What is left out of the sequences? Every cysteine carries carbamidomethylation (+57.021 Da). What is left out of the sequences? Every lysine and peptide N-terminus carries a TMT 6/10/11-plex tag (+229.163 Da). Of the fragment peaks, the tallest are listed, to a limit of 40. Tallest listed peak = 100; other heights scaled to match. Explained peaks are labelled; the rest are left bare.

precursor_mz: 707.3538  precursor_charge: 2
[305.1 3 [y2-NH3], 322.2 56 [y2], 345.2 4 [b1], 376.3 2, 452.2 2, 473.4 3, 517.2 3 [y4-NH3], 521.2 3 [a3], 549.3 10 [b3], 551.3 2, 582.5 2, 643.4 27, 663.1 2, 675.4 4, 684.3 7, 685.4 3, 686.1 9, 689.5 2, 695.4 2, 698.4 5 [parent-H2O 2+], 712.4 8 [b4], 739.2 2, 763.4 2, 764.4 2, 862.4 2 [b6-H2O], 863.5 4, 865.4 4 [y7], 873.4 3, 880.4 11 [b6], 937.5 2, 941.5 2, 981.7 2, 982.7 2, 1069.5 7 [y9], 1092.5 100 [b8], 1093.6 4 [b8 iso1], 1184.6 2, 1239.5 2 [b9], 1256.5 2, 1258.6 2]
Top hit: DGFYPAPDFR
Match probability: 99%
Also possible: none
Precursor mass error: +0.2 ppm; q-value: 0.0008; Protein match: Ribosomal protein S6 kinase beta-1 (RPS6KB1, P23443); Order not fixed by the main ion series: G2-F3, P5-A6, P7-D8

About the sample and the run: Sample origin: Homo sapiens. Experimental condition: run type: fraction series; strain: Jurkat; material: cells; health: T-cell acute lymphoblastic leukemia cell line; time: 4 hours; tmt channels: vehicle (DMSO) x3, ALV1 1 µM, ALV2 1 µM; fraction: 2. Digestion enzyme: trypsin. Fragment spectra were generated by CID and measured on Orbitrap Fusion Lumos. Fragment tolerance: 0.5 m/z.